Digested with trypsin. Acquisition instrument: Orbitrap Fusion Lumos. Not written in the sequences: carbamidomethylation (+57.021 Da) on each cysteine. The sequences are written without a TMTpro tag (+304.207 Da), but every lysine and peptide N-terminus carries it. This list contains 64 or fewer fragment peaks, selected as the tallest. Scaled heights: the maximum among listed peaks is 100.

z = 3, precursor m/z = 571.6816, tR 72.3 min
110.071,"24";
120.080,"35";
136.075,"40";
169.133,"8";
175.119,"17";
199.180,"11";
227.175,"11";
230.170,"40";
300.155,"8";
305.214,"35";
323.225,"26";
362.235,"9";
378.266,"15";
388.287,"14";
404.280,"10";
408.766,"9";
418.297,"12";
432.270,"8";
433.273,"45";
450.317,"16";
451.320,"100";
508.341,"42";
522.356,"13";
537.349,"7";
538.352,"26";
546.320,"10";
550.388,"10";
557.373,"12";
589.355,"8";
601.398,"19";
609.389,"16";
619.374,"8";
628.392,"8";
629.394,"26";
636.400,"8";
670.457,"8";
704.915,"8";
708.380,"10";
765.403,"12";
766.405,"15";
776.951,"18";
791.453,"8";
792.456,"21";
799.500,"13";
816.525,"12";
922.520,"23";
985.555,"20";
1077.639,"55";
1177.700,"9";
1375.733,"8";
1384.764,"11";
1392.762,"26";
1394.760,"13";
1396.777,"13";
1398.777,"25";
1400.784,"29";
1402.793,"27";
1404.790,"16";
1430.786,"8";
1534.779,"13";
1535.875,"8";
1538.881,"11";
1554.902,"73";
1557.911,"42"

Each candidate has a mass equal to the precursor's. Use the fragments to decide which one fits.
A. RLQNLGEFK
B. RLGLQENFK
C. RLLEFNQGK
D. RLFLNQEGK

C (RLLEFNQGK).

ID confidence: good, 95%
Fragment assignments: 451.320 y1, 1077.639 b6, 508.341 y2, 305.214 whole tag, 120.080 immonium F, 799.500 b4-NH3, 816.525 b4, 557.373 b2-NH3, 408.766 b4++, 670.457 b3-NH3, 619.374 y3-NH3, 636.400 y3